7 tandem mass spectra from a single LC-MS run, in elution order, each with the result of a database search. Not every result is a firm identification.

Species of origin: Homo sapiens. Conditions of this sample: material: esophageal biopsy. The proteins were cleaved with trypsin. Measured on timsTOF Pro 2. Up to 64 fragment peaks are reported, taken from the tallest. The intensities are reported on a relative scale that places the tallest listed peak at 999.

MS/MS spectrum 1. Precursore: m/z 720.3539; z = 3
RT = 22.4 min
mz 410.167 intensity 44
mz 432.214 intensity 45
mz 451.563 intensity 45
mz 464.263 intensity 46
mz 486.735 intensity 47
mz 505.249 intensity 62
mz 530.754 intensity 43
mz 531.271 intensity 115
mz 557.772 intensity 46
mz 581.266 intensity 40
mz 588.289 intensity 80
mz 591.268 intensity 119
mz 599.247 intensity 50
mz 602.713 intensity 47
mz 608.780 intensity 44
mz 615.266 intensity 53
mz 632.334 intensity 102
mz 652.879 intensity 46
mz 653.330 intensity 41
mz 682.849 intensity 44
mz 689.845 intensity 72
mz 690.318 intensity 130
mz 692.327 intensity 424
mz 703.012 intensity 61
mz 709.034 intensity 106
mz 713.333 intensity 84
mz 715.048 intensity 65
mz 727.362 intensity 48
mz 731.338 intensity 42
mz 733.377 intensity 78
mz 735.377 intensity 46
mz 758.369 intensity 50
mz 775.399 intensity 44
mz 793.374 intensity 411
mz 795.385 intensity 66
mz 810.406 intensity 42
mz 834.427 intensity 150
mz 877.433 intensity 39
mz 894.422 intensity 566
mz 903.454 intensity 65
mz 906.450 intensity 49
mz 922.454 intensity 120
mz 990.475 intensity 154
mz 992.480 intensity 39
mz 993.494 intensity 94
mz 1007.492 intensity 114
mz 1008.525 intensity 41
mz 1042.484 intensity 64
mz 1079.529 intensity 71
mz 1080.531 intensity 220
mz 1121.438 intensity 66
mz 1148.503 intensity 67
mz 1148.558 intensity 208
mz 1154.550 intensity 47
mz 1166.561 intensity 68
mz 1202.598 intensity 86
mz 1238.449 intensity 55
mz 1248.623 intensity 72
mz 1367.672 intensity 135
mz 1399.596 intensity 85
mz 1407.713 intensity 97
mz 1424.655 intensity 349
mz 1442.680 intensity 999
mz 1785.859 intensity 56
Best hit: RSTSVTTTSSASVTTTSNASGR - 90%
Modifications: none | Calculated mass: 2158.0462 Da | Intensity explained: 37% | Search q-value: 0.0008 | Source protein: Keratin, type I cytoskeletal 13 (KRT13, P13646)
Interpreted peaks: 432.214 -> b(4), 632.334 -> b(6), 692.327 -> y(7), 733.377 -> b(7), 793.374 -> y(8), 834.427 -> b(8), 894.422 -> y(9), 903.454 -> b(9)-H2O, 990.475 -> b(10)-H2O, 993.494 -> y(10), 1079.529 -> b(11), 1080.531 -> y(11), 1148.558 -> b(12)-H2O, 1166.561 -> b(12)

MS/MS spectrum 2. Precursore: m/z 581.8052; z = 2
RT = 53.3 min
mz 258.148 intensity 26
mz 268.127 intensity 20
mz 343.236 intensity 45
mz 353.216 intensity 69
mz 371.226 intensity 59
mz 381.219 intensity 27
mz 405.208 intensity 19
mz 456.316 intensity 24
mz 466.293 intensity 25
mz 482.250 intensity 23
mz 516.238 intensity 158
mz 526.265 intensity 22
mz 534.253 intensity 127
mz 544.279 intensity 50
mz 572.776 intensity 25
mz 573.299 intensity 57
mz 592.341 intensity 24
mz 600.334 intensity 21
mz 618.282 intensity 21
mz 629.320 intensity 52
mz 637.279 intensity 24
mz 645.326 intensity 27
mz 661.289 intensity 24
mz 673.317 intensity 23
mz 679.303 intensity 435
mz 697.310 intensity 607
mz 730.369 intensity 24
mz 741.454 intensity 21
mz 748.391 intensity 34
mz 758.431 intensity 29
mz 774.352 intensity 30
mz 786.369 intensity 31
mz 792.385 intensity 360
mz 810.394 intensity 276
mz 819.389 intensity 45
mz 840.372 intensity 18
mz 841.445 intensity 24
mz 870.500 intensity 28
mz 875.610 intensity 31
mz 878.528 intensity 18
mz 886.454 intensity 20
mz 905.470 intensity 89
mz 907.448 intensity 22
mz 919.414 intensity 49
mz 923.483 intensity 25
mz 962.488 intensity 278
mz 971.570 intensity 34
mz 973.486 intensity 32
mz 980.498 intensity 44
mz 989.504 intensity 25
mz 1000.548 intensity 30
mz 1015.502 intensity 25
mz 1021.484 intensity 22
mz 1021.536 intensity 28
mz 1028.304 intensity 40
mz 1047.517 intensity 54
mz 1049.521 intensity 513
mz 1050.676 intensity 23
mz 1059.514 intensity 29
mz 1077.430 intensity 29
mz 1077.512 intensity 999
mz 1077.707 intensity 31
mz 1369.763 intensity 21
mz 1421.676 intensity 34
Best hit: unassigned

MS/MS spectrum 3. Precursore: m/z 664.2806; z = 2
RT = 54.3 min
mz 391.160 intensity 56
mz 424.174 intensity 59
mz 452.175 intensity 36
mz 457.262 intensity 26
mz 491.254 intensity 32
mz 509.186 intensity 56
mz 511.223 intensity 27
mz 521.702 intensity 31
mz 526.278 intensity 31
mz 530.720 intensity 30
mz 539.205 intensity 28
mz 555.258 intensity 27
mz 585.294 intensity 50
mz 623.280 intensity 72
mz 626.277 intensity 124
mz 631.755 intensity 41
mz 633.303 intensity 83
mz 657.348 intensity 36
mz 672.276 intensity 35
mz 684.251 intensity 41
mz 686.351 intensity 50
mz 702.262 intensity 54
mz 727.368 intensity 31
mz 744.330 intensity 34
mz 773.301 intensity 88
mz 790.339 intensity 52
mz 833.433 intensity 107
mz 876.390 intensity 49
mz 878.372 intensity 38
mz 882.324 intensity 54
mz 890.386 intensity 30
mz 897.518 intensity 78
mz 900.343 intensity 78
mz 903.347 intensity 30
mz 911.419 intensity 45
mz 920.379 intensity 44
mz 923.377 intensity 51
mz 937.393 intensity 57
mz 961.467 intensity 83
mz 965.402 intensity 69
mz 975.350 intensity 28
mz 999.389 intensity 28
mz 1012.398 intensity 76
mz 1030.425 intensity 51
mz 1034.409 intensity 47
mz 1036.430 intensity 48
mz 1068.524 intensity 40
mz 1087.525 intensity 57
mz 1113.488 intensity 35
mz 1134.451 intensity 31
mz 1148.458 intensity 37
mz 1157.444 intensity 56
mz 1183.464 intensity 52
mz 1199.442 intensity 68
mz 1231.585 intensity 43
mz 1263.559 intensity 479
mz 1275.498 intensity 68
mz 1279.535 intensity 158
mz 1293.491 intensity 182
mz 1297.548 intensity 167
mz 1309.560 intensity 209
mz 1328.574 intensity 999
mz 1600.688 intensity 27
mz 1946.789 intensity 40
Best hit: NALESYAFNM(ox)K with an aluminium ion in place of three protons (+23.958 Da); the site is not settled - 40%
Interpreted peaks: 391.160 -> y(3)-NH3, 424.174 -> a(4), 452.175 -> b(4), 539.205 -> b(5), 555.258 -> y(4), 684.251 -> b(6)-H2O, 702.262 -> b(6), 773.301 -> b(7), 876.390 -> y(7), 903.347 -> b(8)-NH3, 920.379 -> b(8), 1034.409 -> b(9)

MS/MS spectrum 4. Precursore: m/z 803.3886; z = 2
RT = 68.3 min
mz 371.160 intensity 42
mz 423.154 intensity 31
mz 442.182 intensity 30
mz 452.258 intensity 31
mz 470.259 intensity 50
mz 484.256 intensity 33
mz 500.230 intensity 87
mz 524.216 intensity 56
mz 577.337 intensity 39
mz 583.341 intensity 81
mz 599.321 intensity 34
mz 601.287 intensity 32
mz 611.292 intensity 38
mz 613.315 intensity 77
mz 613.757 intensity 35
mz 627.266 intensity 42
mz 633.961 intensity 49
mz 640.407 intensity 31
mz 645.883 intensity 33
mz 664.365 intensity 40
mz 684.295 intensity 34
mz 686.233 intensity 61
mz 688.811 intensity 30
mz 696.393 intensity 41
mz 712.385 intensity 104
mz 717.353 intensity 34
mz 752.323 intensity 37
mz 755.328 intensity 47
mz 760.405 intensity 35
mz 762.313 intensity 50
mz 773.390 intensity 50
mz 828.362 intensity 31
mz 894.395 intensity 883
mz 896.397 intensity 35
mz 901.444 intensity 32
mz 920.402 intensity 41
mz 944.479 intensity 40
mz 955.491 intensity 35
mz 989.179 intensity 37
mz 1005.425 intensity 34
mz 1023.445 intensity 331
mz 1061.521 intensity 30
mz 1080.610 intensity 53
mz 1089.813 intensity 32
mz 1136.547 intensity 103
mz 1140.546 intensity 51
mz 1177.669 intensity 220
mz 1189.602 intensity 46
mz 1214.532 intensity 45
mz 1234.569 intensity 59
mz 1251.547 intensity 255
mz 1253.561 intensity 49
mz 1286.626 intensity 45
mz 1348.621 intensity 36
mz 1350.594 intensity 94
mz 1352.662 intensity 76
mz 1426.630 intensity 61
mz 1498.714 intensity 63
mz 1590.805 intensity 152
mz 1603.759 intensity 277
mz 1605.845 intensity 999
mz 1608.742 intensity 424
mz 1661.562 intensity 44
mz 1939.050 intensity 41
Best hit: AALVDLEPGTM(diox)DSVR - 40%
Interpreted peaks: 470.259 -> b(5), 583.341 -> b(6), 712.385 -> b(7), 894.395 -> y(8), 1005.425 -> y(9)-H2O, 1023.445 -> y(9), 1251.547 -> y(11)

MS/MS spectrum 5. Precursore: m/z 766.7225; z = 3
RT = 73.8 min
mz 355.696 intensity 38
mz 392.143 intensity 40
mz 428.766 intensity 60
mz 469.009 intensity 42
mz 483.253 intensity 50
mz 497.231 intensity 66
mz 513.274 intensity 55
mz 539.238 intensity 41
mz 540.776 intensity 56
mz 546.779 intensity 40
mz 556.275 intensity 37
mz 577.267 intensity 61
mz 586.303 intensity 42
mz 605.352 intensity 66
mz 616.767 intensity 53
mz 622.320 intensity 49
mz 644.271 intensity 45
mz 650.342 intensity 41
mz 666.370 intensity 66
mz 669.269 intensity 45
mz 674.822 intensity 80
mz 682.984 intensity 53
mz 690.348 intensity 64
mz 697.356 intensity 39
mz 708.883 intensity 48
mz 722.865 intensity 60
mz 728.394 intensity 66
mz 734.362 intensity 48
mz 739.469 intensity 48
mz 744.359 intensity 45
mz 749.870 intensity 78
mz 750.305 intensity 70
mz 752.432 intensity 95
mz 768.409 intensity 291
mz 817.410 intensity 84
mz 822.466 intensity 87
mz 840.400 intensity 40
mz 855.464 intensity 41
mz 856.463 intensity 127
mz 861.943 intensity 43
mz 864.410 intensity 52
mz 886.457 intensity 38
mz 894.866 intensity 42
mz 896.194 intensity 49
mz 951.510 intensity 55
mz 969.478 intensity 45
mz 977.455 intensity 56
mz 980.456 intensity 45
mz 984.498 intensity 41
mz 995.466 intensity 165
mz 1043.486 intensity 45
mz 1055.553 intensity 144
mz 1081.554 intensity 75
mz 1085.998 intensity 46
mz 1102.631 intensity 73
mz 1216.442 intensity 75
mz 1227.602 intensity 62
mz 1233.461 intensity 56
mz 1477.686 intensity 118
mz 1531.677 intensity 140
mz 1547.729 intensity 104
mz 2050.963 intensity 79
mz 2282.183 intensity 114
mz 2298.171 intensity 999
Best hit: KGIVDQSQQAYQ(deam)EAFEISKK - 85%
Modifications: deamidation on Q12 | Calculated mass: 2297.1539 Da | Intensity explained: 15% | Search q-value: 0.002 | Source protein: 14-3-3 protein zeta/delta (YWHAZ, P63104)
Interpreted peaks: 355.696 -> b(7)-H2O 2+, 540.776 -> y(9) 2+, 622.320 -> y(10) 2+, 728.394 -> b(7), 822.466 -> y(7), 856.463 -> b(8), 951.510 -> y(8), 984.498 -> b(9), 1055.553 -> b(10), 1547.729 -> b(14)

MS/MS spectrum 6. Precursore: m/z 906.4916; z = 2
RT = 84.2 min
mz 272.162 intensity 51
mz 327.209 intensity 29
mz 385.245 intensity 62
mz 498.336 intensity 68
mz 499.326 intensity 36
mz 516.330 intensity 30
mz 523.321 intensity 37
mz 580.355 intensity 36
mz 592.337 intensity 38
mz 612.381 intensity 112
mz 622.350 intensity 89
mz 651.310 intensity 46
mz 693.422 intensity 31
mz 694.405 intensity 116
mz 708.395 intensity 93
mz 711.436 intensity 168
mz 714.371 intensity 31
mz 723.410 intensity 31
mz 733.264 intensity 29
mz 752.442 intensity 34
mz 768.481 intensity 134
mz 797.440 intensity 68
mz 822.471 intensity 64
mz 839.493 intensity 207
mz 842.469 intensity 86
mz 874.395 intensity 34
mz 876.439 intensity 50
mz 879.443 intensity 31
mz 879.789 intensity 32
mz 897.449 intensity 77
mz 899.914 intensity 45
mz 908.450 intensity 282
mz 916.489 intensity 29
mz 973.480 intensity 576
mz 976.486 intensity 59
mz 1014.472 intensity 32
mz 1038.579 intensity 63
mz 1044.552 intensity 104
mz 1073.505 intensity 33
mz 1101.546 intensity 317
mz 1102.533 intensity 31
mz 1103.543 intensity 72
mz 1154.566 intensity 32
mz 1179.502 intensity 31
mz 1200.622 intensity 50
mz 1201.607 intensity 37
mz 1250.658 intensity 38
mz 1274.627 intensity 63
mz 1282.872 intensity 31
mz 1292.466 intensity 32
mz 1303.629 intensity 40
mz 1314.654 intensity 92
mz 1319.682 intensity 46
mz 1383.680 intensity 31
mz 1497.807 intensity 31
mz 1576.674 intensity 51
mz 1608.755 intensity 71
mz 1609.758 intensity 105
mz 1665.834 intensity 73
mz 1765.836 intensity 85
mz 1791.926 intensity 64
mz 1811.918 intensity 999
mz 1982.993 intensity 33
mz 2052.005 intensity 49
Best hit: SLAILNVGAPAAGM(ox)NAAVR - 90%
Modifications: oxidation on M14 | Calculated mass: 1810.9724 Da | Intensity explained: 36% | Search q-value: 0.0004 | Source protein: ATP-dependent 6-phosphofructokinase, liver type (PFKL, P17858)
Interpreted peaks: 272.162 -> b(3), 385.245 -> b(4), 498.336 -> b(5), 612.381 -> b(6), 693.422 -> b(7)-H2O, 694.405 -> b(7)-NH3, 711.436 -> b(7), 714.371 -> y(15) 2+, 822.471 -> b(9)-NH3, 839.493 -> b(9), 876.439 -> y(9), 973.480 -> y(10), 1101.546 -> y(12), 1200.622 -> y(13), 1250.658 -> y(14)-CH4SO, 1314.654 -> y(14)

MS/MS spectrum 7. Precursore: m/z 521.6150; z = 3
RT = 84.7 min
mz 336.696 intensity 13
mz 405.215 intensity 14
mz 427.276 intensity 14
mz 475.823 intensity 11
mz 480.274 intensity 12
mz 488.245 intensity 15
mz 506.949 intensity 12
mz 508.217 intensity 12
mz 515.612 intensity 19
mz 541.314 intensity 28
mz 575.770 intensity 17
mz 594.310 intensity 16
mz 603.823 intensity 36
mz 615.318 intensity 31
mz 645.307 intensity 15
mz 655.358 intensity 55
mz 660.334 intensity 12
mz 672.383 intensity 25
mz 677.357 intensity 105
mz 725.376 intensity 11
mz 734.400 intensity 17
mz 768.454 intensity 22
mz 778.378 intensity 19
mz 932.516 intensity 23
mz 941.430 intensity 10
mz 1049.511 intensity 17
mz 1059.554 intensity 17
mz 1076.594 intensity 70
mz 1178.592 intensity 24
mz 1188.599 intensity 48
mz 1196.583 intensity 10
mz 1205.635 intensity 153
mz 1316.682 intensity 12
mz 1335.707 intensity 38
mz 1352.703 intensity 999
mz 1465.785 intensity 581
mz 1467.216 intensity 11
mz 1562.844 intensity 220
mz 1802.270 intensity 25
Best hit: PLFEQYINNLRR - 99%
Modifications: none | Calculated mass: 1561.8365 Da | Intensity explained: 84% | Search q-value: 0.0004
Interpreted peaks: 336.696 -> y(5) 2+, 405.215 -> int. QYI, 427.276 -> y(3)-NH3, 515.612 -> precursor-H2O 3+, 541.314 -> y(4)-NH3, 594.310 -> y(9)-H2O 2+, 615.318 -> b(5), 655.358 -> y(5)-NH3, 672.383 -> y(5), 768.454 -> y(6)-NH3, 778.378 -> b(6), 1059.554 -> y(8)-NH3, 1076.594 -> y(8), 1188.599 -> y(9)-NH3, 1205.635 -> y(9), 1352.703 -> y(10), 1465.785 -> y(11), 1562.844 -> precursor